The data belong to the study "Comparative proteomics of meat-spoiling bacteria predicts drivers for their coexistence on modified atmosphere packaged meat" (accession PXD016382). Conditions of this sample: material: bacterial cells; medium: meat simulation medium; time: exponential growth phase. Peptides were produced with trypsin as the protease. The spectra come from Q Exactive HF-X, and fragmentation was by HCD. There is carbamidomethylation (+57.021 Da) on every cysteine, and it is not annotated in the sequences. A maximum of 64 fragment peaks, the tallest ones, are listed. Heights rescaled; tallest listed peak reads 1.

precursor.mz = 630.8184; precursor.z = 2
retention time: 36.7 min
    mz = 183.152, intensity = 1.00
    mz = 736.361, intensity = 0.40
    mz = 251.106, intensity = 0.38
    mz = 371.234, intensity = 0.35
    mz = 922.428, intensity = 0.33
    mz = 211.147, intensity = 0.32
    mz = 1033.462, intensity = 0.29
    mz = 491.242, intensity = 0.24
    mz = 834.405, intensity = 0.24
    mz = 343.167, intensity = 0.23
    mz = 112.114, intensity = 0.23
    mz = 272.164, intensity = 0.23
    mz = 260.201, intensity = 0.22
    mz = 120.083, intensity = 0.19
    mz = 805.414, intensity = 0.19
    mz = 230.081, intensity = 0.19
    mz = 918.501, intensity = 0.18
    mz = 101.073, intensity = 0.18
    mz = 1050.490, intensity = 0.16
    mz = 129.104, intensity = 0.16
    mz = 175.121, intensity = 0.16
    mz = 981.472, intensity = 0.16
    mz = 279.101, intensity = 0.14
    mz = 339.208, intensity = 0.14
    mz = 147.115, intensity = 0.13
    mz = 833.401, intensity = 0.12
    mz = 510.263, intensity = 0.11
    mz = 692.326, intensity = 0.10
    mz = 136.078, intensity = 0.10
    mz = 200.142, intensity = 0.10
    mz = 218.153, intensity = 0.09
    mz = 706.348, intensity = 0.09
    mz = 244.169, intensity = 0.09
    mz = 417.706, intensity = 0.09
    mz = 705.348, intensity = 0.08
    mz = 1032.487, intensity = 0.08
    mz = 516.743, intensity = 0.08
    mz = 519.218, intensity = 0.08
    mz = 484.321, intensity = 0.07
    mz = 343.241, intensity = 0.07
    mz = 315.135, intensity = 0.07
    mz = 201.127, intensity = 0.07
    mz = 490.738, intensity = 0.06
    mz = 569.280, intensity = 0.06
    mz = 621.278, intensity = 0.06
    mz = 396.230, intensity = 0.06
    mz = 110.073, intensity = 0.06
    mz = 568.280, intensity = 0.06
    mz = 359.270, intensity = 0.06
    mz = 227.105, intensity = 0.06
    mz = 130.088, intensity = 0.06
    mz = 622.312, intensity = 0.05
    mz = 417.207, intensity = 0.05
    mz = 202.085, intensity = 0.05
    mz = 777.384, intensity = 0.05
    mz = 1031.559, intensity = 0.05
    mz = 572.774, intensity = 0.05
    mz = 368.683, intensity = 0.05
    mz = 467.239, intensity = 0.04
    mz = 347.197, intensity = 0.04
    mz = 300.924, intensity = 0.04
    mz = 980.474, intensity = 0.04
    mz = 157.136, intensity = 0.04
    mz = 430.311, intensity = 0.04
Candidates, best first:
* (+26)-ALQGEPEYEAK (0.85)
Modifications: an acetaldehyde adduct on the N-terminus | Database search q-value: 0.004 | Source protein: Elongation factor Tu (tuf, A0A1D2KGU1) | Protein positions: 178-188 | Neutral mass: 1259.622 Da | Residues the ladder does not order: A1-L2, P6-E7
Matched peaks:
    mz = 183.152, intensity = 1.00, id = a2
    mz = 736.361, intensity = 0.40, id = y6
    mz = 251.106, intensity = 0.38, id = unknown
    mz = 371.234, intensity = 0.35, id = unknown
    mz = 922.428, intensity = 0.33, id = y8
    mz = 211.147, intensity = 0.32, id = b2
    mz = 1033.462, intensity = 0.29, id = y9-NH3
    mz = 491.242, intensity = 0.24, id = unknown
    mz = 834.405, intensity = 0.24, id = unknown
    mz = 343.167, intensity = 0.23, id = unknown
    mz = 112.114, intensity = 0.23, id = unknown
    mz = 272.164, intensity = 0.23, id = unknown
    mz = 260.201, intensity = 0.22, id = unknown
    mz = 120.083, intensity = 0.19, id = unknown
    mz = 805.414, intensity = 0.19, id = unknown
    mz = 230.081, intensity = 0.19, id = unknown
    mz = 918.501, intensity = 0.18, id = unknown
    mz = 101.073, intensity = 0.18, id = Q immonium
    mz = 1050.490, intensity = 0.16, id = y9
    mz = 129.104, intensity = 0.16, id = y1-H2O
    mz = 175.121, intensity = 0.16, id = unknown
    mz = 981.472, intensity = 0.16, id = unknown
    mz = 279.101, intensity = 0.14, id = unknown
    mz = 339.208, intensity = 0.14, id = b3
    mz = 147.115, intensity = 0.13, id = y1
    mz = 833.401, intensity = 0.12, id = unknown
    mz = 510.263, intensity = 0.11, id = y4
    mz = 692.326, intensity = 0.10, id = unknown
    mz = 136.078, intensity = 0.10, id = Y immonium
    mz = 200.142, intensity = 0.10, id = y2-H2O
    mz = 218.153, intensity = 0.09, id = y2
    mz = 706.348, intensity = 0.09, id = unknown
    mz = 244.169, intensity = 0.09, id = unknown
    mz = 417.706, intensity = 0.09, id = unknown
    mz = 705.348, intensity = 0.08, id = unknown
    mz = 1032.487, intensity = 0.08, id = y9-H2O
    mz = 516.743, intensity = 0.08, id = y9-H2O++
    mz = 519.218, intensity = 0.08, id = internal EPEY
    mz = 484.321, intensity = 0.07, id = unknown
    mz = 343.241, intensity = 0.07, id = unknown
    mz = 315.135, intensity = 0.07, id = internal QGE
    mz = 201.127, intensity = 0.07, id = y2-NH3
    mz = 490.738, intensity = 0.06, id = unknown
    mz = 569.280, intensity = 0.06, id = unknown
    mz = 621.278, intensity = 0.06, id = unknown
    mz = 396.230, intensity = 0.06, id = b4
    mz = 110.073, intensity = 0.06, id = unknown
    mz = 568.280, intensity = 0.06, id = unknown
    mz = 359.270, intensity = 0.06, id = unknown
    mz = 227.105, intensity = 0.06, id = unknown
    mz = 130.088, intensity = 0.06, id = y1-NH3
    mz = 622.312, intensity = 0.05, id = unknown
    mz = 417.207, intensity = 0.05, id = unknown
    mz = 202.085, intensity = 0.05, id = unknown
    mz = 777.384, intensity = 0.05, id = unknown
    mz = 1031.559, intensity = 0.05, id = unknown
    mz = 572.774, intensity = 0.05, id = unknown
    mz = 368.683, intensity = 0.05, id = y6++
    mz = 467.239, intensity = 0.04, id = unknown
    mz = 347.197, intensity = 0.04, id = y3
    mz = 300.924, intensity = 0.04, id = unknown
    mz = 980.474, intensity = 0.04, id = unknown
    mz = 157.136, intensity = 0.04, id = unknown
    mz = 430.311, intensity = 0.04, id = unknown